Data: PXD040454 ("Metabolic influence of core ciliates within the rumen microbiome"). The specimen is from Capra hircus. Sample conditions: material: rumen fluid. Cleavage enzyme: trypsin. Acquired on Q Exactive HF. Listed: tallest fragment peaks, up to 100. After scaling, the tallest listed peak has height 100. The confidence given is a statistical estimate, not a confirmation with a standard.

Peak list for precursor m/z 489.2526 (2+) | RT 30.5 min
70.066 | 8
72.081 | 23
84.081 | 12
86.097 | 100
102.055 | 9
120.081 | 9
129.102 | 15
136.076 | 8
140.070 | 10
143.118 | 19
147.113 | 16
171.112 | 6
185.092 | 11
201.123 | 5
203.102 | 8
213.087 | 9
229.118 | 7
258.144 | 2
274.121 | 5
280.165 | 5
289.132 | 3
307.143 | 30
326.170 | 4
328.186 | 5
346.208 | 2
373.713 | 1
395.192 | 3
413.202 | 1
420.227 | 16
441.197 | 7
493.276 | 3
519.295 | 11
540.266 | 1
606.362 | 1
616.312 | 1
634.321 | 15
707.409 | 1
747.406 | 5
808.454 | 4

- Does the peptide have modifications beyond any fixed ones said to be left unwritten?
  Yes. Modification(s): carbamidomethylation on C7.

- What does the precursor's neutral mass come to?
  The calculation (m/z − 1.00728) × 2 returns 976.491 Da.

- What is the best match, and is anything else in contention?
  ETLDVLC(cam)K
Match confidence: secure, 99%

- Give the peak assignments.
  Imm-V 72.08
Imm-K-NH3 84.08
Imm-L/I 86.10
a1 102.06
y1-H2O 129.10
y1 147.11
int(LD-CO) 201.12
a2 203.10
b2-H2O 213.09
int(LD) 229.12
int(LC(cam)) 274.12
y2-H2O 289.13
y2 307.14
b3-H2O 326.17
int(LDV) 328.19
y3 420.23
b4-H2O 441.20
y4 519.30
b5-H2O 540.27
y5-H2O 616.31
y5 634.32
y6 747.41

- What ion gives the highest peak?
  The peak at m/z 86.097 comes from Imm-L/I, that is, the immonium ion of leucine or isoleucine.

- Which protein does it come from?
  Lipase (LOC108634714, A0A452DKW6), residues 248 to 255.